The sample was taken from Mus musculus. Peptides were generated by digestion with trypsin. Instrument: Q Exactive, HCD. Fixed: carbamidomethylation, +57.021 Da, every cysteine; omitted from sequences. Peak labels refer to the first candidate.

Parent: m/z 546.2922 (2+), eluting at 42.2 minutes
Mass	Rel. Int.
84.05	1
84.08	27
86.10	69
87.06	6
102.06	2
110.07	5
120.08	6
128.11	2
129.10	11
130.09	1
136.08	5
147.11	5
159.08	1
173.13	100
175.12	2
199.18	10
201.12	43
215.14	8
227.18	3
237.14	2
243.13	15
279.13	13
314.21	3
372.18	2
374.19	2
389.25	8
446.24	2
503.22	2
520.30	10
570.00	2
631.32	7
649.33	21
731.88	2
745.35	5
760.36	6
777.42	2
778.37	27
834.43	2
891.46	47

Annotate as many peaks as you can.
147.11 = y(1), 389.25 = y(2), 520.30 = y(3), 649.33 = y(4), 778.37 = y(5), 891.46 = y(6), 446.24 = y(6)++, 201.12 = b(2), 314.21 = b(3), 129.10 = y(1)-H2O, 130.09 = y(1)-NH3, 631.32 = y(4)-H2O, 760.36 = y(5)-H2O, 173.13 = a(2), 199.18 = internal-IL-CO, 215.14 = internal-LE-CO, 227.18 = internal-IL, 243.13 = internal-LE, 372.18 = internal-LEE, 374.19 = internal-MK[GG], 84.05 = immonium E-H2O, 84.08 = immonium K-NH3, 86.10 = immonium L/I, 102.06 = immonium E

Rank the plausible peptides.
SILEEMK[GG]K, probability 99%

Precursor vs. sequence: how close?
Error in ppm: +0.6 (calculated m/z 546.2919).